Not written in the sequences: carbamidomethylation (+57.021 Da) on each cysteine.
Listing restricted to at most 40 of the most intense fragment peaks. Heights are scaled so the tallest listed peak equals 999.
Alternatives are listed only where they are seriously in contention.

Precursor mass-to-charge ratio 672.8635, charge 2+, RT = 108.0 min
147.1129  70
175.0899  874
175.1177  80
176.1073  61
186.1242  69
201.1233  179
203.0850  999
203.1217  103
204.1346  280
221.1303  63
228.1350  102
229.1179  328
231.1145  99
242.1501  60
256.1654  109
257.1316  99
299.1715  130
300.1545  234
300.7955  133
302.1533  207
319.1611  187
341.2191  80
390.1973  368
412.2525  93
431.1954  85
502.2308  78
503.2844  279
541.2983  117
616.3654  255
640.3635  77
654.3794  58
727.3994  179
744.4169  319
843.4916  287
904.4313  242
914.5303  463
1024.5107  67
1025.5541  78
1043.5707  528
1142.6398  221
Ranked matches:
* AMVEAVQLIADGK (confidence 99%)
Molecular formula: C58H101N15O19S
Explained intensity: 87%
Bonds covered: 11 of 12
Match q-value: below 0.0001
Measured neutral mass: 1343.712 Da
Labelled peaks: 147.1129: y1 | 175.0899: a2 | 186.1242: y2-H2O | 201.1233: int. VE-CO | 203.0850: b2 | 203.1217: int. MV-CO | 204.1346: y2 | 228.1350: int. VQ | 229.1179: int. VE | 231.1145: int. MV | 242.1501: int. QL | 299.1715: int. AVQ | 300.1545: int. VEA | 302.1533: b3 | 319.1611: y3 | 341.2191: int. VQL | 390.1973: y4 | 412.2525: int. AVQL | 431.1954: b4 | 502.2308: b5 | 503.2844: y5 | 616.3654: y6 | 727.3994: y7-NH3 | 744.4169: y7 | 843.4916: y8 | 914.5303: y9 | 1025.5541: y10-H2O | 1043.5707: y10 | 1142.6398: y11

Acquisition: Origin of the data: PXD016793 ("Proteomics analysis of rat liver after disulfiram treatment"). The sample was obtained from Rattus norvegicus. The peptides come from proteins digested with trypsin. How were the spectra acquired? On Q Exactive, using HCD.